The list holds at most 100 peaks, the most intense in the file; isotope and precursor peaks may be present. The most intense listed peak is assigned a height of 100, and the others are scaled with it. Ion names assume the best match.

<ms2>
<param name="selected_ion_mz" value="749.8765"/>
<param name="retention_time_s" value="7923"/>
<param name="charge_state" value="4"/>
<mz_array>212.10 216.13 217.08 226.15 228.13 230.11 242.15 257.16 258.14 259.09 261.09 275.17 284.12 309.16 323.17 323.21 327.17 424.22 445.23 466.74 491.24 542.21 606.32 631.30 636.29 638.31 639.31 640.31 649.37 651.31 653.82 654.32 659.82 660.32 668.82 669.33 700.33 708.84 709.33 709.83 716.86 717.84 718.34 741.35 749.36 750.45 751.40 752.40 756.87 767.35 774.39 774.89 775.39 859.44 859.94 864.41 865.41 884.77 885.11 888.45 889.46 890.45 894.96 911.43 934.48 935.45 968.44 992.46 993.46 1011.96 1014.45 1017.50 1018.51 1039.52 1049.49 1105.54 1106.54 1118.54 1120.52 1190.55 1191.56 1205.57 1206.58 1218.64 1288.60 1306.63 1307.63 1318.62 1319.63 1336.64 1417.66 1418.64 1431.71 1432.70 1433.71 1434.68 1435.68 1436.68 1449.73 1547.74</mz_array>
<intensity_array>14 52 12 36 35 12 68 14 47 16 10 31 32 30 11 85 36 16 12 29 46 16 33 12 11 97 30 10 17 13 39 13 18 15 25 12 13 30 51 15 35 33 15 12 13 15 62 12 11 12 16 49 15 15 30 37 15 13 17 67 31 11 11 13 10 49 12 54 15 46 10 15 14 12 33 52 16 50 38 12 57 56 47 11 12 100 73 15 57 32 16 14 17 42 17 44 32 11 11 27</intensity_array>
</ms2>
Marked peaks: {"275.17": "y2", "491.24": "y4", "638.31": "y5", "888.45": "y7", "1017.50": "y8", "1118.54": "y9", "1205.57": "y10", "1306.63": "y11", "653.82": "y11 2+", "1434.68": "y12", "717.84": "y12 2+", "774.39": "y13 2+", "859.44": "y15 2+", "894.96": "y16 2+", "884.77": "y24 3+", "217.08": "b2", "640.31": "b12 2+", "1336.64": "b13", "668.82": "b13 2+", "1449.73": "b14", "257.16": "y2-H2O", "258.14": "y2-NH3", "1288.60": "y11-H2O", "1417.66": "y12-NH3", "708.84": "y12-H2O 2+", "709.33": "y12-NH3 2+", "327.17": "b3-H2O", "424.22": "b4-H2O", "649.37": "b6-H2O", "466.74": "b9-H2O 2+", "1190.55": "b11-H2O", "1191.56": "b11-NH3", "631.30": "b12-H2O 2+", "1318.62": "b13-H2O", "659.82": "b13-H2O 2+", "1431.71": "b14-H2O", "1432.70": "b14-NH3", "212.10": "int. QT-H2O", "216.13": "int. SK", "226.15": "int. KP", "230.11": "int. QT", "242.15": "int. IQ", "259.09": "int. EE", "284.12": "int. PAD", "323.21": "int. KPP", "542.21": "int. PADEE", "606.32": "int. PPKPAD", "639.31": "y5 13C", "654.32": "y11 2+ 13C", "660.32": "b13-H2O 2+ 13C", "709.83": "y12-NH3 2+ 13C", "718.34": "y12 2+ 13C", "859.94": "y15 2+ 13C", "885.11": "y24 3+ 13C", "889.46": "y7 13C", "1018.51": "y8 13C", "1206.58": "y10 13C", "1307.63": "y11 13C", "1433.71": "b14-NH3 13C", "1435.68": "y12 13C", "1436.68": "y12 13C2"}
Matches:
1. ESKPPKPADEEAGIIQTSTEHIFSEQK (confidence 99%)
Modified residues: none
Elemental formula: C130H206N34O47
Monoisotopic mass: 2995.4775 Da
Share of listed intensity explained: 67%
Cleavages seen: 15 of 26
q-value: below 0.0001
Precursor neutral mass: 2995.477 Da
Order taken from the database: E1-S2, P4-E11, H21-I22, S24-E25, Q26-K27

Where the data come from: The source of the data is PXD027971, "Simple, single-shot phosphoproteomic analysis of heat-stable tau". Species in the dataset: Macaca mulatta and Rattus norvegicus. For digestion, trypsin was used. Run on Q Exactive.